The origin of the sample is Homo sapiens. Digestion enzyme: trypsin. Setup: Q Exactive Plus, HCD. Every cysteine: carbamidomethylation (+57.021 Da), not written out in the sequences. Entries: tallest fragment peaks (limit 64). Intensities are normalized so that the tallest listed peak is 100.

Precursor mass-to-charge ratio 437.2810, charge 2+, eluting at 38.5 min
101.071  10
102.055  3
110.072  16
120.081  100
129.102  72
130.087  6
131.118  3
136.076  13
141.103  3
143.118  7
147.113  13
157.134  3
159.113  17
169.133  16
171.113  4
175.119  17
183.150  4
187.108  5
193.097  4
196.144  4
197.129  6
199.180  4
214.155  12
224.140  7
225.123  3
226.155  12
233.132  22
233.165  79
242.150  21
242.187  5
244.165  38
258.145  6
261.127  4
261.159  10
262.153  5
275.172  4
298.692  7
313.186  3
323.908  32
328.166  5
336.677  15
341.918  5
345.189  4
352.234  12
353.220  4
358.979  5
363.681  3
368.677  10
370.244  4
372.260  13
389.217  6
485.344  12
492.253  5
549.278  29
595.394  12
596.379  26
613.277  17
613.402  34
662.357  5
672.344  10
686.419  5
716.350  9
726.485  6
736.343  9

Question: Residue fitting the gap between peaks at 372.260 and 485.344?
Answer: The match is leucine or isoleucine (L/I): gap 113.084, residue mass 113.084.

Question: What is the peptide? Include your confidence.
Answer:
1) FIQLKPK [confident]

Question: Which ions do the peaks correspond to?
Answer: Imm-Q at 101.071; Imm-F at 120.081; y1-H2O at 129.102; y1-NH3 at 130.087; y1 at 147.113; int(IQ-CO) at 214.155; y2-H2O at 226.155; a2 at 233.165; int(IQ) at 242.150; int(LK) at 242.187; y2 at 244.165; b2 at 261.159; y5-NH3++ at 298.692; int(QLK) at 370.244; y3 at 372.260; b3 at 389.217; y4 at 485.344; y5-NH3 at 596.379; y5 at 613.402; y6 at 726.485

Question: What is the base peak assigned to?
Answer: The peak at m/z 120.081 comes from Imm-F, that is, the immonium ion of phenylalanine.

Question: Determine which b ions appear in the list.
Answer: b2 and b3.

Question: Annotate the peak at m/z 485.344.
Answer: m/z 485.344 represents y4, namely the last 4 residues (LKPK), charge 1+.

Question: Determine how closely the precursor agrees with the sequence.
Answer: Using the theoretical m/z of 437.2815, one obtains an error of -1.1 ppm.